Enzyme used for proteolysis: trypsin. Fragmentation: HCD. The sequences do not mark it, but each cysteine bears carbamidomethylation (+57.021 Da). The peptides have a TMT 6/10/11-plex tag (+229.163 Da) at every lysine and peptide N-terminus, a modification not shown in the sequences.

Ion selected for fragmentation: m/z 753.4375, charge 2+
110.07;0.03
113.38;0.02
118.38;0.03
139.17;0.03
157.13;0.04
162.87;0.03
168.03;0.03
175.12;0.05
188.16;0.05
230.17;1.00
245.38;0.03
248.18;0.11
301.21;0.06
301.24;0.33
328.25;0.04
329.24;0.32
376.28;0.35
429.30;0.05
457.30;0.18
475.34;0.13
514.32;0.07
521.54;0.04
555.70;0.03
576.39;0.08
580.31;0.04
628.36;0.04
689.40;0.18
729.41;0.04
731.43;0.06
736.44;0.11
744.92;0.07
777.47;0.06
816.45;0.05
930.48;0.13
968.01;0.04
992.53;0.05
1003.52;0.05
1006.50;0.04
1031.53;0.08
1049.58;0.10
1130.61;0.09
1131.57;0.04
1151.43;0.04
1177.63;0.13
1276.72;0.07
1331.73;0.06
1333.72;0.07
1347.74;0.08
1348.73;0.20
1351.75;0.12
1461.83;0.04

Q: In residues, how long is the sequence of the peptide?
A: The peptide has 11 residues.

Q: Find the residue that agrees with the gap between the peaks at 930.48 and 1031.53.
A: gap=101.05; residue=threonine (T); residue mass=101.05

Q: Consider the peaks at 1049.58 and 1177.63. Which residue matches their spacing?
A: A residue mass of 128.06, that of glutamine (Q), matches the observed gap of 128.05.

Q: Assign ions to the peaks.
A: 376.28 [y1], 475.34 [y2], 576.39 [y3], 777.47 [y5], 1049.58 [y9], 1177.63 [y10], 329.24 [b1], 457.30 [b2], 514.32 [b3], 628.36 [b5], 729.41 [b6], 816.45 [b7], 930.48 [b8], 1031.53 [b9], 1130.61 [b10], 580.31 [y10-18^2+], 301.24 [a1], 429.30 [a2], 744.92 [prec-17^2+], 230.17 [whole tag]

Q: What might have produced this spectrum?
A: VQGGGTSNTVK (prob. 99%)